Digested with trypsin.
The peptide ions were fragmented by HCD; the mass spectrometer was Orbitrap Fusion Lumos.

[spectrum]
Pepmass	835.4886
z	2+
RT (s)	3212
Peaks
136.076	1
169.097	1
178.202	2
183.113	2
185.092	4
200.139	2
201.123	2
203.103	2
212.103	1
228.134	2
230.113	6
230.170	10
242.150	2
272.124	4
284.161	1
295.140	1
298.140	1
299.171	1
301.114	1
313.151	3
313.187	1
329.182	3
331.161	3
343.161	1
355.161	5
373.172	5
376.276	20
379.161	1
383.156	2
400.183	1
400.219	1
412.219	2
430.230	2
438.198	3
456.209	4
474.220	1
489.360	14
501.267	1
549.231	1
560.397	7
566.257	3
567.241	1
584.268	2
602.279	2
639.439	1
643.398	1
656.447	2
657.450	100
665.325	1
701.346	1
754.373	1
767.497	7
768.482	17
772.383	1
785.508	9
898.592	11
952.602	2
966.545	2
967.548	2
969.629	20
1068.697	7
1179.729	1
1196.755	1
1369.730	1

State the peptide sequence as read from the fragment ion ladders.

A neutral mass of 1668.963 Da follows from the precursor at m/z 835.4886 with charge 2+.

y series from the C-terminal end, starting value H2O + H+ (19.018):
y1 376.276: +357.258 = K(+229.16)
y2 489.360: +113.084 = L/I
y3 560.397: +71.037 = A
y4 657.450: +97.053 = P
y5 785.508: +128.058 = Q
y6 898.592: +113.084 = L/I
y7 969.629: +71.037 = A
y8 1068.697: +99.068 = V
y9 1196.755: +128.058 = Q
The whole peptide (MH+) lies 473.21 above the last y ion, matching residues left unassigned

Reading from the N-terminal end, the b series starts at a proton (1.007):
b(n) 272.124: +271.117 = perhaps D + R (order unknown)
b(n) 373.172: +101.048 = T
b(n) 474.220: +101.048 = T
b(n) 602.279: +128.059 = Q
b(n) 701.346: +99.067 = V
b(n) 772.383: +71.037 = A

Putting the steps together: [gap 271.117]TTQVALQPALK[+229.1629]. This is not a full sequence. L = Leu or Ile.

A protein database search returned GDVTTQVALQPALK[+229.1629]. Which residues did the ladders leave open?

GDV accounts for the 271.117 gap (calc. 271.117).
Its calculated mass is 1668.961 Da, and the precursor gives 1668.963.

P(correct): 0.99
Identified fragments:
657.450 y4
969.629 y7
376.276 y1
768.482 y5-NH3
489.360 y2
898.592 y6
230.170 intact tag
785.508 y5
1068.697 y8
560.397 y3
230.113 int. TQ
355.161 b4-H2O
373.172 b4
456.209 b5-H2O
272.124 b3
185.092 int. TT-H2O
313.151 int. TTQ-H2O
329.182 int. TQV
331.161 int. TTQ
430.230 int. VTTQ
201.123 int. VT
584.268 b6-H2O
183.113 int. VT-H2O
228.134 int. QV
952.602 y7-NH3
602.279 b6
242.150 int. LQ
203.103 int. TT
200.139 int. QV-CO
1196.755 y9
299.171 int. QVA
639.439 y4-H2O
400.219 int. TQVA
701.346 b7
169.097 int. PA
212.103 int. TQ-H2O
474.220 b5
1179.729 y9-NH3
313.187 int. ALQ
754.373 b8-H2O
772.383 b8